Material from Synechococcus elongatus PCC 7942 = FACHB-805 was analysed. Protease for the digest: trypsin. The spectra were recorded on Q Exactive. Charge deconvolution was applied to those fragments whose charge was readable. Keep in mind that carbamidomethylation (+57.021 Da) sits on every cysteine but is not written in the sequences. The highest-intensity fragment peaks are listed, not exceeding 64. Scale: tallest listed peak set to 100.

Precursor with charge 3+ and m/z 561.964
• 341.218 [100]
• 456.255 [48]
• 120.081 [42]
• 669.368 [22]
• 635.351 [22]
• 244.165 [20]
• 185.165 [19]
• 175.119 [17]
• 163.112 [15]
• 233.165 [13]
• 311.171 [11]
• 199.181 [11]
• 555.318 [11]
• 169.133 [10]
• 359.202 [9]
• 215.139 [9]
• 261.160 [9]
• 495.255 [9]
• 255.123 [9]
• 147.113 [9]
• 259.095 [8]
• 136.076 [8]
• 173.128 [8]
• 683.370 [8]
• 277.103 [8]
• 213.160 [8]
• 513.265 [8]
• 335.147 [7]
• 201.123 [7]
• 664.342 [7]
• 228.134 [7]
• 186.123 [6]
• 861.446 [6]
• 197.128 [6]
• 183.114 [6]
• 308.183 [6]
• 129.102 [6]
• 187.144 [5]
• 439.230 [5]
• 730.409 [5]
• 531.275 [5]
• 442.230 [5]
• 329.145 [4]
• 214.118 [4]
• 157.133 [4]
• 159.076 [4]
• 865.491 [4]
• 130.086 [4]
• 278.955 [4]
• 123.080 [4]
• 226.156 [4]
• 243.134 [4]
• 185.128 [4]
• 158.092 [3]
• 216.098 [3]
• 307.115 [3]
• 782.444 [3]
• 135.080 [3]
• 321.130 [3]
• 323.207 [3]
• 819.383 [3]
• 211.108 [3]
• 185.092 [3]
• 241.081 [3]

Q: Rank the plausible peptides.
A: ITNVDEFPVNVPPSR
Match confidence: 99%

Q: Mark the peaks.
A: immonium F = 120.081, y1-NH3 = 158.092, y1 = 175.119, a2 = 187.144, b2-H2O = 197.128, b2 = 215.139, b3-H2O = 311.171, internal NVD = 329.145, y3 = 359.202, y4-NH3 = 439.230, y4 = 456.255, y5 = 555.318, y6 = 669.368, b7 = 819.383, y8 = 865.491

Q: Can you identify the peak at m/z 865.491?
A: That peak, m/z 865.491, is y8: the last 8 residues (PVNVPPSR), charge 1+.